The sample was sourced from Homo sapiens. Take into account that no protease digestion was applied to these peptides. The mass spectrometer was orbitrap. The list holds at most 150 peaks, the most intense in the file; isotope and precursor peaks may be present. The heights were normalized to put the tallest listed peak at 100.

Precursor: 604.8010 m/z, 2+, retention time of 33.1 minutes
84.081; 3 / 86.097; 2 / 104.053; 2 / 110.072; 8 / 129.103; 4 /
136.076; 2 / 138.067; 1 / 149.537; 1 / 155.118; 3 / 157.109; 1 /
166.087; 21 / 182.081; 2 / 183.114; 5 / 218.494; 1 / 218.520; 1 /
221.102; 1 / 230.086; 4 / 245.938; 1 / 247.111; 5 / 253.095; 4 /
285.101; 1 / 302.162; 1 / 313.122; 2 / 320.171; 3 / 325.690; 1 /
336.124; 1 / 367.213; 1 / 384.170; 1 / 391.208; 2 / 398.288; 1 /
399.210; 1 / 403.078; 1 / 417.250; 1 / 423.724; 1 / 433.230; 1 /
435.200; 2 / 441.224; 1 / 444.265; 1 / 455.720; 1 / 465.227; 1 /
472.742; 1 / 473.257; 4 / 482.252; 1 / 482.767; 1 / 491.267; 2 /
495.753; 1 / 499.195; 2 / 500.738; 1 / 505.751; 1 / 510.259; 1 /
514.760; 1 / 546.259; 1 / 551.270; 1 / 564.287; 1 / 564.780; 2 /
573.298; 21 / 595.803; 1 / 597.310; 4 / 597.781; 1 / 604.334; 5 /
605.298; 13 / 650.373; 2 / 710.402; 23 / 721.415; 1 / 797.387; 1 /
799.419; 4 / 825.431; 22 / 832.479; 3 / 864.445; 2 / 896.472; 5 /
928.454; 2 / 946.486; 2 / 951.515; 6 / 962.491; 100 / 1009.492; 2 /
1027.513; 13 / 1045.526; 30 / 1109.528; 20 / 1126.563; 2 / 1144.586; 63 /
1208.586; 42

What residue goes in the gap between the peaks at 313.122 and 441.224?
The interval measures 128.102 and matches lysine (K), residue mass 128.095.

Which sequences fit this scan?
  VM[Oxidation]HDLRKMY [0.99]

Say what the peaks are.
m/z 962.491: y7
m/z 1208.586: precursor
m/z 1045.526: y8-CH4SO
m/z 710.402: y5
m/z 825.431: y6
m/z 1109.528: y8
m/z 1027.513: b8
m/z 110.072: Imm-H
m/z 183.114: b2-CH4SO
m/z 247.111: b2
m/z 896.472: b7
m/z 253.095: int HD
m/z 597.310: y4
m/z 832.479: b7-CH4SO
m/z 84.081: Imm-K-NH3
m/z 320.171: b3-CH4SO
m/z 1009.492: b8-H2O
m/z 104.053: Imm-M
m/z 136.076: Imm-Y
m/z 182.081: y1
m/z 499.195: b4
m/z 435.200: b4-CH4SO
m/z 313.122: y2
m/z 86.097: Imm-L/I
m/z 595.803: precursor-H2O 2+
m/z 398.288: int LRK
m/z 472.742: y7-H2O 2+
m/z 441.224: y3
m/z 384.170: b3
m/z 546.259: y8-H2O 2+
m/z 505.751: b8-NH3 2+
m/z 285.101: int M[Oxidation]H